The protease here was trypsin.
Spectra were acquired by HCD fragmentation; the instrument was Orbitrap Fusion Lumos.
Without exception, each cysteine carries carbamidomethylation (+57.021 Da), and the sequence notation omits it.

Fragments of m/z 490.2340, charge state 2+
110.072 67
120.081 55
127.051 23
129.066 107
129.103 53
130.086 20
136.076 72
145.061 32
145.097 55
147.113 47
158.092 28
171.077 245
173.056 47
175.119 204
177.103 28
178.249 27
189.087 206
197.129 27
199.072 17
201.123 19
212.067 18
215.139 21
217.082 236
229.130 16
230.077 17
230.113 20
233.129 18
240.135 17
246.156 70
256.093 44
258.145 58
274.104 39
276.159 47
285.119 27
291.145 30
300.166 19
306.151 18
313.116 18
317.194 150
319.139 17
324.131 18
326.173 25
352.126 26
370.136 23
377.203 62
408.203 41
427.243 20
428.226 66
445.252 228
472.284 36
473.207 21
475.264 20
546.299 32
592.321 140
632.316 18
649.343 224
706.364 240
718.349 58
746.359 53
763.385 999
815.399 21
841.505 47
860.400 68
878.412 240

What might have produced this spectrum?
  TDGGGFQAAR: 0.99

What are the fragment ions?
120.081 (immonium F) | 145.061 (int DG-CO) | 158.092 (y1-NH3) | 173.056 (int DG) | 175.119 (y1) | 189.087 (a2) | 199.072 (b2-H2O) | 217.082 (b2) | 229.130 (y2-NH3) | 230.077 (int DGG) | 246.156 (y2) | 256.093 (b3-H2O) | 274.104 (b3) | 300.166 (y3-NH3) | 313.116 (b4-H2O) | 317.194 (y3) | 319.139 (int GGGF) | 370.136 (b5-H2O) | 427.243 (y4-H2O) | 428.226 (y4-NH3) | 445.252 (y4) | 592.321 (y5) | 632.316 (y6-NH3) | 649.343 (y6) | 706.364 (y7) | 746.359 (y8-NH3) | 763.385 (y8) | 860.400 (y9-H2O) | 878.412 (y9)

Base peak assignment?
m/z 763.385 = y8; the last 8 residues (GGGFQAAR), charge 1+.

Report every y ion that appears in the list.
y1, y2, y3, y4, y5, y6, y7, y8 and y9.

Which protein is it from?
inorganic diphosphatase (Moth_2414, Q2RFU3), residues 31 to 40 (shared; other genes: 1).

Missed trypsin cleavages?
No.